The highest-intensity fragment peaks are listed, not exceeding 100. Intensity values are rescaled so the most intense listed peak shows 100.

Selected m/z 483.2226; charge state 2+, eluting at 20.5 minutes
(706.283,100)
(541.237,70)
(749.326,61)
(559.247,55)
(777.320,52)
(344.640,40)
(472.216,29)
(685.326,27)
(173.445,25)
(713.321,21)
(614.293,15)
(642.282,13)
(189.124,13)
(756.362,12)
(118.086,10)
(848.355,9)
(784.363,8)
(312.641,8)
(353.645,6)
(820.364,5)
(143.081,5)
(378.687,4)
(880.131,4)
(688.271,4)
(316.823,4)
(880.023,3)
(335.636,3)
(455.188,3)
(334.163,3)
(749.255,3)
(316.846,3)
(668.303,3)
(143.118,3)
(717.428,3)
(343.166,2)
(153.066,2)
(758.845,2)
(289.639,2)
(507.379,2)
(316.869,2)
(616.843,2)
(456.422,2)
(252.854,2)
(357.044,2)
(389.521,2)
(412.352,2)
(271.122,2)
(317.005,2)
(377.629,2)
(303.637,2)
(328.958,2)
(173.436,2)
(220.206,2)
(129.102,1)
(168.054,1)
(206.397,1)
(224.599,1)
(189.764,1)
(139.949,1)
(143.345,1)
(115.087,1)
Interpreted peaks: y1 +V at 118.086 | y2 +A at 189.124 | b4 at 472.216 | b5 +S at 559.247 | b6 +M[+15.9949] at 706.283 | b6²⁺ at 353.645 | b7 +A at 777.320 | b8 +A at 848.355 | b4-NH3 at 455.188 | b5-H2O at 541.237 | b5-H2O²⁺ at 271.122 | b6-CH4SO at 642.282 | b6-H2O at 688.271 | b6-H2O²⁺ at 344.640 | b7-CH4SO at 713.321 | b8-CH4SO at 784.363 | a7 at 749.326 | a8 at 820.364 | internal-AA-CO at 115.087 | internal-AA at 143.081
Proposed peptide: READSM[+15.9949]AAV
Confidence in the match: very high, 99%
Modified residues: oxidation on M6; Molecular formula: C37H64N12O16S; Calculated monoisotopic mass: 964.4284 Da; Mass error: +2.3 ppm; Share of listed intensity explained: 75%; Cleavages seen: 5 of 8; Source protein: EVI5-like protein (EVI5L, Q96CN4); Protein's organism: Homo sapiens; Observed mass: 964.431 Da; Stretches of unproven order: R1-D4

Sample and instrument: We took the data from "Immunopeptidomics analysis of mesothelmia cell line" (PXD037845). The biological source of the sample is Homo sapiens. The workflow contained no protease digestion step. Note that the instrument was Orbitrap Fusion.